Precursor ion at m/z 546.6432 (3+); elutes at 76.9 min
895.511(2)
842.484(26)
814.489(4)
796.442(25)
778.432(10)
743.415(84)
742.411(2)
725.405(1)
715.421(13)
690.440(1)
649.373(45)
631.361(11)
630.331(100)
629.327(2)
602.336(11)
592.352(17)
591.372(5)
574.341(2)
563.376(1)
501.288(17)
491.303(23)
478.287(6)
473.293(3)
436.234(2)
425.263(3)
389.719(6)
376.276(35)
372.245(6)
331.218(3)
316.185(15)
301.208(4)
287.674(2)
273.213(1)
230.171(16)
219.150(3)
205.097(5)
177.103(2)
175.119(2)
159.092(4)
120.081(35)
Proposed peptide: [TMT6plex]-AAEELVFGTDK[TMT6plex] (very strong)
PTMs: a TMT 6/10/11-plex tag on the N-terminus and a TMT 6/10/11-plex tag on K11 | Elemental formula: C68[13C]8H122N14[15N]2O23 | Calculated mass: 1636.9078 Da | Error: -0.0 ppm | Explained intensity: 94% | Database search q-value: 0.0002 | Source protein: ATP-dependent zinc metalloprotease YME1L (YME1L, F3YDF1) | Residues: 623-633 | Species: Drosophila melanogaster | Measured neutral mass: 1636.908 Da | Order not shown by the fragments: none
Labelled peaks:
  376.28 y1
  491.30 y2
  592.35 y3
  649.37 y4
  796.44 y5
  895.51 y6
  301.21 b1
  372.25 b2
  501.29 b3
  630.33 b4
  743.42 b5
  842.48 b6
  574.34 y3-H2O
  287.67 y3-H2O++
  631.36 y4-H2O
  316.19 y4-H2O++
  778.43 y5-H2O
  389.72 y5-H2O++
  725.41 b5-H2O
  273.21 a1
  473.29 a3
  602.34 a4
  715.42 a5
  814.49 a6
  177.10 internal FG-CO
  205.10 internal FG
  120.08 F immonium
  230.17 tag ion

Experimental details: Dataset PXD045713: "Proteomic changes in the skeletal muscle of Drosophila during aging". Source organism: Drosophila melanogaster. Recorded for this sample: run type: fraction series; strain: w1118; material: thorax (skeletal muscle), male; mixed conditions: age 1 week and 8 weeks; fraction: 12. The proteins had been digested by trypsin. Fragment spectra were generated by HCD and measured on Orbitrap Fusion.